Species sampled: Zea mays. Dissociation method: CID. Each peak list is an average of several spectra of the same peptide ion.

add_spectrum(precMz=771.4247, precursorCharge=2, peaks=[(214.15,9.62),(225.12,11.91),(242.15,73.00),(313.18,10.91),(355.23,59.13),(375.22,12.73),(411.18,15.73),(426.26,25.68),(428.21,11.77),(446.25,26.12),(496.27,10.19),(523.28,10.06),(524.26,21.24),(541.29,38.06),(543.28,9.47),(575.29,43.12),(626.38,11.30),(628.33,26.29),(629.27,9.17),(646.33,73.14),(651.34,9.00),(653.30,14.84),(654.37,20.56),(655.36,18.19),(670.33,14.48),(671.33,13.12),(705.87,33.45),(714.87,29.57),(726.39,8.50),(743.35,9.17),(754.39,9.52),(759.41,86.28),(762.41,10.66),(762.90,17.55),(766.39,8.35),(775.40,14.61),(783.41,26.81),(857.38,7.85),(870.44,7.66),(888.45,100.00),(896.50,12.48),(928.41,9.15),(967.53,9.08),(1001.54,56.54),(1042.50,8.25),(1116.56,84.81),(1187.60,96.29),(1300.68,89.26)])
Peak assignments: a2 = 214.15, b2-NH3 = 225.12, b2 = 242.15, int QLA = 313.18, b3 = 355.23, y3 = 375.22, b4 = 426.26, int QLAD = 428.21, y4 = 446.25, b5-H2O = 523.28, b5-NH3 = 524.26, b5 = 541.29, y5 = 575.29, a6 = 626.38, y6 = 646.33, b6 = 654.37, y13-H2O++ = 705.87, y13++ = 714.87, y7 = 759.41, precursor-H2O++ = 762.41, precursor-NH3++ = 762.90, b7-NH3 = 766.39, b7 = 783.41, y8-H2O = 870.44, y8 = 888.45, b8 = 896.50, b9 = 967.53, y9 = 1001.54, y10 = 1116.56, y11 = 1187.60, y12 = 1300.68
Sequences that fit: {"IQLADLELAEADIK": "99%"}
Molecular formula: C68H116N16O24 | Explained intensity: 84% | Order not fixed by the main ion series: D12-K14